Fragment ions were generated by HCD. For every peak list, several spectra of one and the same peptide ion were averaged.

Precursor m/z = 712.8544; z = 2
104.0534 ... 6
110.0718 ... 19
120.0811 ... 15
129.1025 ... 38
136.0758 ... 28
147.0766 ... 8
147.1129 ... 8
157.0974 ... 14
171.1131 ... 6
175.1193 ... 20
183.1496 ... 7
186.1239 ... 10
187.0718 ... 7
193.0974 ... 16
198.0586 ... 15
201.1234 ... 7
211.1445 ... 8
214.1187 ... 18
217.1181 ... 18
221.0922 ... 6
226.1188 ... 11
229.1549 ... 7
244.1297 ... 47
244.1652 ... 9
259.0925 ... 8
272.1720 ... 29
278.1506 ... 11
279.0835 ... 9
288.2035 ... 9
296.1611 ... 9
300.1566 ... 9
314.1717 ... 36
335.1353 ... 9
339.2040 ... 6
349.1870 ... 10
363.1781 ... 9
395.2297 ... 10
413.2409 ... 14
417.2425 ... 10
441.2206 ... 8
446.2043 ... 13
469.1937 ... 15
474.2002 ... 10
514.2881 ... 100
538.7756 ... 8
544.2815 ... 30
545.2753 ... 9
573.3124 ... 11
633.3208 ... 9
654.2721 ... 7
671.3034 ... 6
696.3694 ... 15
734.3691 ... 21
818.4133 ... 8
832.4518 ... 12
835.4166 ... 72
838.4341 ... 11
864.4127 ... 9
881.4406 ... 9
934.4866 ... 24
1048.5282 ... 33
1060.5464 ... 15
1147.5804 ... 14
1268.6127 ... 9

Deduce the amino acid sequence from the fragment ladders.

Precursor m/z = 712.8544, charge = 2+, neutral mass = 1423.694 Da.

y ladder from the C-terminus, baseline water + proton = 19.018:
y1 175.1193: +156.1015 = R
y2 288.2035: +113.0842 = L/I
y3 417.2425: +129.0390 = E
y5 633.3208: +216.0783 = possibly C + L/I, or D + T, or E + S (order not shown)
y6 734.3691: +101.0483 = T
y7 835.4166: +101.0475 = T
y8 934.4866: +99.0700 = V
y9 1048.5282: +114.0416 = N
y11 1268.6127: +220.0845 = possibly G + Y (order not shown)
Last y -> MH+ (whole peptide): 156.09 = possibly R, or G + V (order not shown)

Starting from a proton (1.007), the b series reads from the N-terminus:
b? 157.0974: +156.0901 = possibly R, or G + V (order not shown)
b? 214.1187: +57.0213 = G

Across the two ladders, b 214.1187 to the complement of y 1048.5282: 163.06 = Y

Sequence with mass gaps: (156.0901 Da)GYNVTT(216.0783 Da)ELR. L is written for L/I.

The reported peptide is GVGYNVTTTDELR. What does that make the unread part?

156.0901 = GV (calculated 156.090)
216.0783 = TD (calculated 216.075)
The whole peptide comes to 1423.694 Da, against 1423.694 measured.

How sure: very strong, 99%
Fragment matches: 129.1025: a2+, 136.0758: imm. Y, 157.0974: b2+, 175.1193: y1+, 186.1239: a3+, 214.1187: b3+, 288.2035: y2+, 335.1353: int. GYN, 417.2425: y3+, 474.2002: b5-NH3+, 633.3208: y5+, 734.3691: y6+, 835.4166: y7+, 934.4866: y8+, 1048.5282: y9+, 1268.6127: y11+